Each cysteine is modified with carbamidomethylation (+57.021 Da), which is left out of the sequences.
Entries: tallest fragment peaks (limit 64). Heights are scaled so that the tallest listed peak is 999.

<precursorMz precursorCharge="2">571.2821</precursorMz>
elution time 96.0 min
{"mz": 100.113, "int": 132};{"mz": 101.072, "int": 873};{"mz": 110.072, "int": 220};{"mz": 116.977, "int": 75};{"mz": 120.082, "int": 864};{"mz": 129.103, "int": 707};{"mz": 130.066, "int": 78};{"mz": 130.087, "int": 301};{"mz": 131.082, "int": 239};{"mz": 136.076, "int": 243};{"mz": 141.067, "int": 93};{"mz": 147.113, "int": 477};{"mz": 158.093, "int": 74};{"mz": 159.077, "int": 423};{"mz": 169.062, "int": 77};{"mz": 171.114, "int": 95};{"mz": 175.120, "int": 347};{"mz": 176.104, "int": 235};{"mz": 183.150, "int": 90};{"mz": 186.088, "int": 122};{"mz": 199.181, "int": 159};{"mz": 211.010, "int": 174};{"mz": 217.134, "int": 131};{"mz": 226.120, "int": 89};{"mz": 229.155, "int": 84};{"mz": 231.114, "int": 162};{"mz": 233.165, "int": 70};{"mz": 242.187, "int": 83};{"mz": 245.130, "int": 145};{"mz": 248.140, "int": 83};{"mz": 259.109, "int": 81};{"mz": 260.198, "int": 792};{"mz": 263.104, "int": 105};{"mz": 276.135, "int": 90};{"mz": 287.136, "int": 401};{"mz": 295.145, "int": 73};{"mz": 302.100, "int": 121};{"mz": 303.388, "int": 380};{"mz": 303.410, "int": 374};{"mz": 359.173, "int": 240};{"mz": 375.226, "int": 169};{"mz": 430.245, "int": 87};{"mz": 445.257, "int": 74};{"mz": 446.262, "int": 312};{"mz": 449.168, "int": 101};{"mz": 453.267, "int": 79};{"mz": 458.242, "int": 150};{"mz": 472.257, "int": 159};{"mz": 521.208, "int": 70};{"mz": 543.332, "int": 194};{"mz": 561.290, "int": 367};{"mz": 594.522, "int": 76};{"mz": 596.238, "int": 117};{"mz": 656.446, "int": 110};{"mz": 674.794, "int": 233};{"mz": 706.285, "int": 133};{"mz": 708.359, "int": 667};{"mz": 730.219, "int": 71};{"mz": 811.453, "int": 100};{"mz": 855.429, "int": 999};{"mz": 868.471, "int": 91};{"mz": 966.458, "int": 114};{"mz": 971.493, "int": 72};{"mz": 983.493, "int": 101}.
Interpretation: TGQFFDADLK
Assignment confidence: very high
Precursor error: +3.9 ppm
Share of listed intensity explained: 61%
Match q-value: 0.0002
Order not fixed by the main ion series: T1-G2
Fragment matches: 147.113 [y1 +K], 260.198 [y2 +L], 375.226 [y3 +D], 446.262 [y4 +A], 561.290 [y5 +D], 708.359 [y6 +F], 855.429 [y7 +F], 983.493 [y8 +Q], 159.077 [b2 +TG], 287.136 [b3 +Q], 129.103 [y1-H2O], 130.087 [y1-NH3], 242.187 [y2-H2O], 966.458 [y8-NH3], 141.067 [b2-H2O], 131.082 [a2], 158.093 [internal GQ-CO], 186.088 [internal GQ], 248.140 [internal QF-CO], 263.104 [internal FD], 276.135 [internal QF], 295.145 [internal FF], 302.100 [internal DAD], 449.168 [internal FDAD], 101.072 [Q immonium], 120.082 [F immonium]

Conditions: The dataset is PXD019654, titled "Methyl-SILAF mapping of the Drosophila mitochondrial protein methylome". Biological source: Drosophila melanogaster. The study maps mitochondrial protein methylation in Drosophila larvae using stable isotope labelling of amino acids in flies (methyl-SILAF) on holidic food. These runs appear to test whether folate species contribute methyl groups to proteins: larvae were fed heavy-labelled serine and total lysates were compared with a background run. The digesting enzyme was trypsin. Fragmentation: HCD.